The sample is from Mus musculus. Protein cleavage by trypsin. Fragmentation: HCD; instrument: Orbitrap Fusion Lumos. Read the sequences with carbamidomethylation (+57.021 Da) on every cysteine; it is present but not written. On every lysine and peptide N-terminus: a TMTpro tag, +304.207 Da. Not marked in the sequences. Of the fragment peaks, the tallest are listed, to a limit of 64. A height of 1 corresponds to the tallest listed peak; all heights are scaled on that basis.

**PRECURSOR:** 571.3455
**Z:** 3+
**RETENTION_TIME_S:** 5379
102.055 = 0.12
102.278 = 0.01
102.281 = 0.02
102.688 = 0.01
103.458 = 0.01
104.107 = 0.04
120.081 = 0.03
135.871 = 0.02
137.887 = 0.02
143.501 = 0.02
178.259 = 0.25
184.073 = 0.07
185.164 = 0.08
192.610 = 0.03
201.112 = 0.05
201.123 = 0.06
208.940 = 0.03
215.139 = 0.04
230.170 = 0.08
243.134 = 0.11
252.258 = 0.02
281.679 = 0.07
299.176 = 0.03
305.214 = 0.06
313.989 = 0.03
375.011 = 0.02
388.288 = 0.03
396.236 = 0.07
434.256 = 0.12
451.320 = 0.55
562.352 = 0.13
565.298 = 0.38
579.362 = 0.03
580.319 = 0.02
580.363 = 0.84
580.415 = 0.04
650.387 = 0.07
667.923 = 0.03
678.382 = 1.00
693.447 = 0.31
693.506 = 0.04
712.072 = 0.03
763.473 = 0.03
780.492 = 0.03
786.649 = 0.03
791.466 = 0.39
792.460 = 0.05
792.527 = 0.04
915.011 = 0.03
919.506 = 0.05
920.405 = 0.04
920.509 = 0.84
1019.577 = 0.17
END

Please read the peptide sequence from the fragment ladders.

The uncharged mass of the precursor at m/z 571.3455 (3+) is 1711.015 Da.

y ladder, starting at 19.018 for water plus a proton, read from the C-terminus:
y1 451.320: +432.302 = K(+304.21)
y2 580.363: +129.043 = E
y3 693.447: +113.084 = L/I
Remainder from the last y ion to MH+: 1018.57 = an open gap

From the N-terminus, the b series, with one proton (1.007) as its origin:
b1 434.256: +433.249 = E with the terminal +304.21
b2 565.298: +131.042 = M
b3 678.382: +113.084 = L/I
b4 791.466: +113.084 = L/I
b5 920.509: +129.043 = E
b6 1019.577: +99.068 = V
MH+ minus water minus the last b ion: 674.43 = an open gap

We match the spectrum to EMLIEVIEK, calculated mass 1711.009 Da. The mass differences alone cannot distinguish L from I.

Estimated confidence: 99%
Peak identities:
m/z 451.320: y1
m/z 580.363: y2
m/z 693.447: y3
m/z 434.256: b1
m/z 565.298: b2
m/z 678.382: b3
m/z 791.466: b4
m/z 920.509: b5
m/z 1019.577: b6
m/z 562.352: y2-H2O
m/z 281.679: y2-H2O++
m/z 650.387: a3
m/z 763.473: a4
m/z 215.139: int. IE-CO
m/z 243.134: int. IE
m/z 102.055: immonium E
m/z 305.214: cleaved tag